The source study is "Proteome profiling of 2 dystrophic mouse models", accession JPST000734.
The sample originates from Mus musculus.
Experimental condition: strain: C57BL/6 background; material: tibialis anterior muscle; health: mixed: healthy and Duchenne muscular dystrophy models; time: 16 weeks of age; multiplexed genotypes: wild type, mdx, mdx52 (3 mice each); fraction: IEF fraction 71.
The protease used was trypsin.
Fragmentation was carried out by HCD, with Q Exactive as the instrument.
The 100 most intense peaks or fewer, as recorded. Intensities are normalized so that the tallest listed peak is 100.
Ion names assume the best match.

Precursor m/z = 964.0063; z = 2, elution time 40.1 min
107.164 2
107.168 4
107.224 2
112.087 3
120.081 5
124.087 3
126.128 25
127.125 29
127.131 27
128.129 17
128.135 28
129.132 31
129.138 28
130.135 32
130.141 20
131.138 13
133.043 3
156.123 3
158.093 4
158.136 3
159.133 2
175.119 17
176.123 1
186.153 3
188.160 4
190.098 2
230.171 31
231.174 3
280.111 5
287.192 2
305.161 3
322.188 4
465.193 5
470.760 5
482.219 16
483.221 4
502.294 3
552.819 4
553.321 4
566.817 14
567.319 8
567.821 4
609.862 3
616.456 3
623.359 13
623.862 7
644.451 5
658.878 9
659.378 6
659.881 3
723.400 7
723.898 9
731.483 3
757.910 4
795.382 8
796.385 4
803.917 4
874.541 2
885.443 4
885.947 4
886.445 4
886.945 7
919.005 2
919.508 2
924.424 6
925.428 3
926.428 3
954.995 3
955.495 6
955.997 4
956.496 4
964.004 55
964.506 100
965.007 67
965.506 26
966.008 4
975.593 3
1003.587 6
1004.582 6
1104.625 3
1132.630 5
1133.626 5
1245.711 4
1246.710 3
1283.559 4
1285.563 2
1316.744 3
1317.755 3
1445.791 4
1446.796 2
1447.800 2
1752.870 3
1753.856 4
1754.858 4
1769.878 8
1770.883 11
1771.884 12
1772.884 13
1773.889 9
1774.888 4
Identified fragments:
ion	m/z
Imm-R-17	112.087
Imm-F	120.081
reporter ion	126.128
reporter ion	127.125
reporter ion	127.131
reporter ion	128.129
reporter ion	128.135
reporter ion	129.132
reporter ion	129.138
reporter ion	130.135
reporter ion	130.141
reporter ion	131.138
Imm-C(cam)	133.043
y1-17	158.093
y1	175.119
y1 isotope	176.123
tag ion	230.171
tag ion isotope	231.174
b1	287.192
y2-17	305.161
y2	322.188
y3-17	465.193
y3	482.219
y3 isotope	483.221
b6^2+	566.817
b6^2+ isotope	567.319
b6^2+ 2nd isotope	567.821
a2	616.456
b7^2+	623.359
b7^2+ isotope	623.862
b2	644.451
b8^2+	658.878
b8^2+ isotope	659.378
b8^2+ 2nd isotope	659.881
b9^2+	723.400
b9^2+ isotope	723.898
b3	731.483
y6	795.382
y6 isotope	796.385
b4	874.541
y7	924.424
y7 isotope	925.428
y7 2nd isotope	926.428
precursor-18^2+	954.995
precursor-17^2+	955.495
precursor-17^2+ isotope	955.997
precursor-17^2+ 2nd isotope	956.496
precursor^2+	964.004
precursor^2+ isotope	964.506
precursor^2+ 2nd isotope	965.007
precursor^2+ 3rd isotope	965.506
a5	975.593
b5	1003.587
b5 isotope	1004.582
a6	1104.625
b6	1132.630
b6 isotope	1133.626
b7	1245.711
b7 isotope	1246.710
y10	1283.559
b8	1316.744
b8 isotope	1317.755
b9	1445.791
b9 isotope	1446.796
b9 2nd isotope	1447.800
Match: (+229.16)-GK(+229.16)SE(+14.02)EELAEC(+57.02)FR
Estimated probability: 0.85
Alternative assignments: none found
Elemental formula: C77[13C]8H137N19[15N]2O27S
Calculated mass: 1925.9923 Da
Precursor error: +3.0 ppm
Intensity explained: 84%
Backbone bonds with an ion: 11 of 11
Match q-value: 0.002
Protein's organism: Mus musculus
Measured neutral mass: 1925.998 Da
Order taken from the database: none